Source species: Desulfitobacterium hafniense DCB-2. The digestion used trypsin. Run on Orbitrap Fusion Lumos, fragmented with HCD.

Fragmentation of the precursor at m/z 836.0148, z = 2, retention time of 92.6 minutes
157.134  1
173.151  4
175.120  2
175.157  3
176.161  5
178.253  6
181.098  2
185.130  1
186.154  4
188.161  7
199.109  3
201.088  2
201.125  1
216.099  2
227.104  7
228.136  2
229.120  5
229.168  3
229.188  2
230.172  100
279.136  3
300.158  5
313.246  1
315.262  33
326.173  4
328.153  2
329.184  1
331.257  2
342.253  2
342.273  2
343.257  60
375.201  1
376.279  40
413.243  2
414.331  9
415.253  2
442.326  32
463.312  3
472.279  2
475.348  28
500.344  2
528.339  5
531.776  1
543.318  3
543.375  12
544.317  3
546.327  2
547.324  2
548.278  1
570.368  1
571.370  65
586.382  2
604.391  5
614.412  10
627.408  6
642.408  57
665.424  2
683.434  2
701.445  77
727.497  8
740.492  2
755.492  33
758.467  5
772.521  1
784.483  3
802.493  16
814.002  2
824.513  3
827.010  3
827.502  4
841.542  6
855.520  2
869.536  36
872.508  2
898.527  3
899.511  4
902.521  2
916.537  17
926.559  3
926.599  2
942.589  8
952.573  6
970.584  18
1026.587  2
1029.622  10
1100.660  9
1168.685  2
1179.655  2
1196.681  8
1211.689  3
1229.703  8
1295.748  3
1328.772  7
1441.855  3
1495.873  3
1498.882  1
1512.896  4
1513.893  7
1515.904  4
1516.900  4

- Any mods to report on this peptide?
  Yes: a TMT 6/10/11-plex tag on the N-terminus and a TMT 6/10/11-plex tag on K11.

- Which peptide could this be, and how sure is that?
  [TMT6plex]-LVEALNTPEVK[TMT6plex]
Match confidence: firm, 99%

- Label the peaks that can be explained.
  int AL-CO at 157.13; int TP-H2O at 181.10; int AL at 185.13; int TP at 199.11; int EA at 201.09; int VE-CO at 201.13; int NT at 216.10; int PE at 227.10; int LN at 228.14; int VE at 229.12; tag ion at 230.17; int VEA at 300.16; a1 at 315.26; int PEV at 326.17; int TPE at 328.15; int LNT at 329.18; b1 at 343.26; y1 at 376.28; int VEAL at 413.24; a2 at 414.33; b2 at 442.33; y2 at 475.35; a3 at 543.38; b3 at 571.37; y3-H2O at 586.38; y3 at 604.39; a4 at 614.41; b4 at 642.41; y4-H2O at 683.43; y4 at 701.45; a5 at 727.50; b5 at 755.49; y5-H2O at 784.48; y5 at 802.49; prec-H2O²⁺ at 827.01; prec-NH3²⁺ at 827.50; a6 at 841.54; b6 at 869.54; y6-H2O at 898.53; y6-NH3 at 899.51; y6 at 916.54; a7 at 942.59; b7-H2O at 952.57; b7 at 970.58; y7 at 1029.62; y8 at 1100.66; a9 at 1168.69; b9-NH3 at 1179.66; b9 at 1196.68; y9-H2O at 1211.69; y9 at 1229.70; b10 at 1295.75; y10 at 1328.77

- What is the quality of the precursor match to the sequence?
  Expected m/z 836.0083; deviation +7.8 ppm.

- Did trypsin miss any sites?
  No.

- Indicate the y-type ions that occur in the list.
  y1, y2, y3, y4, y5, y6, y7, y8, y9 and y10.

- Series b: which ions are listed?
  b1, b2, b3, b4, b5, b6, b7, b9 and b10.